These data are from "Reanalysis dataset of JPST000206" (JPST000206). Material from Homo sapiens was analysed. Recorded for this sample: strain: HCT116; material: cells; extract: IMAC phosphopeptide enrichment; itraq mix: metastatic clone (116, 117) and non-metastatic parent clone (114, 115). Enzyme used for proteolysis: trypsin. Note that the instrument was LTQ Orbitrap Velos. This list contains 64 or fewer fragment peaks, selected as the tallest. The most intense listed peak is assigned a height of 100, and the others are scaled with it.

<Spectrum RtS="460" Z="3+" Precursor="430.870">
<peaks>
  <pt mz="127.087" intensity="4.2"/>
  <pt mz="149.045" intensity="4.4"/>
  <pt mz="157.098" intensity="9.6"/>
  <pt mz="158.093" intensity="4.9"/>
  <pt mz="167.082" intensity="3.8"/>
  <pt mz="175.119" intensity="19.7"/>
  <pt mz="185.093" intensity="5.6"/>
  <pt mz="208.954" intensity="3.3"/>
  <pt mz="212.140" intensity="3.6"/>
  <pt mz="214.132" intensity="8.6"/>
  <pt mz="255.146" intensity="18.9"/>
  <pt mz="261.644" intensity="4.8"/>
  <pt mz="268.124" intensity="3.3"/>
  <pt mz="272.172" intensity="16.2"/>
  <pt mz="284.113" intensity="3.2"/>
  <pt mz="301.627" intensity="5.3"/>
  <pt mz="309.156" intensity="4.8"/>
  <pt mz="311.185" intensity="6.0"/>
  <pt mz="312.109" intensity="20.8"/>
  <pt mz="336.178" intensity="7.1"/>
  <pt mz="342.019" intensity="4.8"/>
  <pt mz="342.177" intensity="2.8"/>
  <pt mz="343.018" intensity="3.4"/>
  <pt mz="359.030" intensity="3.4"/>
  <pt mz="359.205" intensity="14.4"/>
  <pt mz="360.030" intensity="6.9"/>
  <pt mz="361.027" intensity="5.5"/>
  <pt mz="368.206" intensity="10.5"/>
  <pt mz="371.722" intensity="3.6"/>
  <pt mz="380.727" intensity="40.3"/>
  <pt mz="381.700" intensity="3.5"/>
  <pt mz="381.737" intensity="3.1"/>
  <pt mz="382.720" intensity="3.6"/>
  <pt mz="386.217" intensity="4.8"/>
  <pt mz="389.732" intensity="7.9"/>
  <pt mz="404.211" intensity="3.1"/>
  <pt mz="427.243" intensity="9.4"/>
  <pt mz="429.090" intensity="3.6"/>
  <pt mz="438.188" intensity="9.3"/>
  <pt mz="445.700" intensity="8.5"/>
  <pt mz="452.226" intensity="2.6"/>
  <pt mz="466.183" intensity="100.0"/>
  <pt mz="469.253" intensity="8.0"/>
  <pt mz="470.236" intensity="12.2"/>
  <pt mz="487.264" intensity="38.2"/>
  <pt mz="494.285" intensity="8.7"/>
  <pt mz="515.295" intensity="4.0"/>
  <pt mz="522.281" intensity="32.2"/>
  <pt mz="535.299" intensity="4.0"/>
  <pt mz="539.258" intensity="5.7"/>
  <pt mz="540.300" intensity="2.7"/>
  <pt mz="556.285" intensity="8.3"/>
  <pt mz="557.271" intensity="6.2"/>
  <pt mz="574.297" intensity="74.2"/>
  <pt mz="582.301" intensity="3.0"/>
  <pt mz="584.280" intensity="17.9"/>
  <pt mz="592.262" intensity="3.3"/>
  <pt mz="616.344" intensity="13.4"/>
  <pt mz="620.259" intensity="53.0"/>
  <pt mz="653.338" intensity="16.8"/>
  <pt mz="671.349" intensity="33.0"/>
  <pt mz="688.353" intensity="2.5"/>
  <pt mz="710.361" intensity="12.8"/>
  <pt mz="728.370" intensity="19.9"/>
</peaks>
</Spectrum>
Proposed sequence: (itraq4)-S(ph)PGPGPSQSPR
Conf.: secure, 99%
Chemical formula: C48[13C]3H84N16[15N]O20P; Calculated mass: 1289.5887 Da; Bond coverage: 9 of 10; Source protein: Calmodulin-regulated spectrin-associated protein 3 (CAMSAP3, Q9P1Y5); Observed mass: 1289.588 Da; Residues the ladder does not order: P2-G3
Fragment matches:
- y1, 175.12
- y2, 272.17
- y3, 359.21
- y4, 487.26
- y5, 574.30
- y6, 671.35
- y6++, 336.18
- y7, 728.37
- b1, 312.11
- b3, 466.18
- b5, 620.26
- y1-NH3, 158.09
- y2-NH3, 255.15
- y3-NH3, 342.18
- y4-H2O, 469.25
- y4-NH3, 470.24
- y5-H2O, 556.29
- y5-NH3, 557.27
- y6-H2O, 653.34
- y7-H2O, 710.36
- y8-H2O++, 404.21
- b2-H3PO4, 311.19
- b3-H3PO4, 368.21
- b5-H3PO4, 522.28
- a1, 284.11
- a3, 438.19
- a5, 592.26
- internal-PS-CO, 157.10
- internal-PS-H2O, 167.08
- internal-PS, 185.09
- internal-PGPG, 309.16